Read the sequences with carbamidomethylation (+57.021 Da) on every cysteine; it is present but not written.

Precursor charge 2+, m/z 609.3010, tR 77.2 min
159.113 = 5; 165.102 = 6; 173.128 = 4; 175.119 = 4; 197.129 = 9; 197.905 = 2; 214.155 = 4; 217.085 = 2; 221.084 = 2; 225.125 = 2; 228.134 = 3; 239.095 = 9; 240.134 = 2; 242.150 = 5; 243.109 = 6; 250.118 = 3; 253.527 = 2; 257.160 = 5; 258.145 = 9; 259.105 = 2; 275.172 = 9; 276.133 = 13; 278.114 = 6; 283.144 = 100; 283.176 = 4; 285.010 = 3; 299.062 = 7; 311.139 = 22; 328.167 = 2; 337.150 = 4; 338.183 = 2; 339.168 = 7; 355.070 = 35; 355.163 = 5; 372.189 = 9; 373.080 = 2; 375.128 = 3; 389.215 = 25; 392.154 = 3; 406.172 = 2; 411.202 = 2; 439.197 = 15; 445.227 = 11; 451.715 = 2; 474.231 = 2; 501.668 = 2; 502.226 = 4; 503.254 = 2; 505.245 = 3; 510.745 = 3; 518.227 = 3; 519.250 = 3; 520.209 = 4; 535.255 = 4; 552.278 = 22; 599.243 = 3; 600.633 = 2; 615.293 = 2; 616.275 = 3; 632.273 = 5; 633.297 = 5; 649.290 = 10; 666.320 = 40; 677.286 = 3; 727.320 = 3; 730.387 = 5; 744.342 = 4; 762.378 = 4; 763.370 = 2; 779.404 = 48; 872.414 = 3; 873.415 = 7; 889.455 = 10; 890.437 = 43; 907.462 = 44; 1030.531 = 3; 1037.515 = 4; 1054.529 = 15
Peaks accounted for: 214.155 (internal-QL-CO), 228.134 (internal-LN), 242.150 (internal-QL), 243.109 (internal-NQ), 250.118 (internal-NY-CO), 257.160 (y2-H2O+), 258.145 (y2-NH3+), 275.172 (y2+), 276.133 (internal-FQ), 278.114 (internal-NY), 283.144 (a2+), 311.139 (b2+), 372.189 (y3-NH3+), 389.215 (y3+), 392.154 (internal-NYN), 406.172 (internal-YNQ), 411.202 (a3+), 439.197 (b3+), 519.250 (y8-NH3++), 535.255 (b4-NH3+), 552.278 (b4+), 666.320 (b5+), 762.378 (y6-NH3+), 779.404 (y6+), 890.437 (y7-NH3+), 907.462 (y7+), 1054.529 (y8+)
Rank 1: YFQLNYNQK [almost certain]
PTMs: none
Elemental formula: C57H80N14O16
Backbone bonds with an ion: 7 of 8
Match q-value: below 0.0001
Source protein: Dihydropteroate synthase (folP, O67448)
Residues: 110-118
Taxon: Aquifex aeolicus
Residues whose order the peaks leave open: Q8-K9

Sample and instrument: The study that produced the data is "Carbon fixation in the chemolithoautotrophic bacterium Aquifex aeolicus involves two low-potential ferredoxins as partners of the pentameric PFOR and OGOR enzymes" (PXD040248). Organism: Aquifex aeolicus. Conditions of this sample: strain: VF5; material: cells; medium: SME mineral medium with H2/CO2 and thiosulfate; time: late exponential phase; extract: soluble fraction. For digestion, trypsin was used. Spectra were acquired by HCD fragmentation; the instrument was Q Exactive.